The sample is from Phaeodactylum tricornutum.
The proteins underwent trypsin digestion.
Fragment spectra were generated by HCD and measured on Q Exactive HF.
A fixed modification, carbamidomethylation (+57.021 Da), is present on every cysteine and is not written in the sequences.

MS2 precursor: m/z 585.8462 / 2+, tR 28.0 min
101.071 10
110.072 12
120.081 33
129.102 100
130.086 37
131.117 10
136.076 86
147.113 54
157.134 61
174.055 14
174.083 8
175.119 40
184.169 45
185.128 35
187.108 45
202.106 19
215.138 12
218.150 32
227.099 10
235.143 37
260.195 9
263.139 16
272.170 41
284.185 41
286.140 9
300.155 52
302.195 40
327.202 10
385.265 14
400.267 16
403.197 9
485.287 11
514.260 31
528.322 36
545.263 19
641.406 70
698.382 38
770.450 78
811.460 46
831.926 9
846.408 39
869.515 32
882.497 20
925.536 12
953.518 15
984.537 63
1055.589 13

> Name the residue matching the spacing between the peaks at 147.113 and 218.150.
Here the gap is 71.037, a match for alanine (A) with its residue mass of 71.037.

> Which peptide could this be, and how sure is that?
1. IRDEALLAAAK: 99%

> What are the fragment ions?
129.102 y1-H2O; 130.086 y1-NH3; 147.113 y1; 218.150 y2; 514.260 b4; 698.382 b6; 811.460 b7; 882.497 b8

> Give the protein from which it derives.
Clp R domain-containing protein (PTTT1_LOCUS43589, A0A8J9SDY3), residues 265 to 275.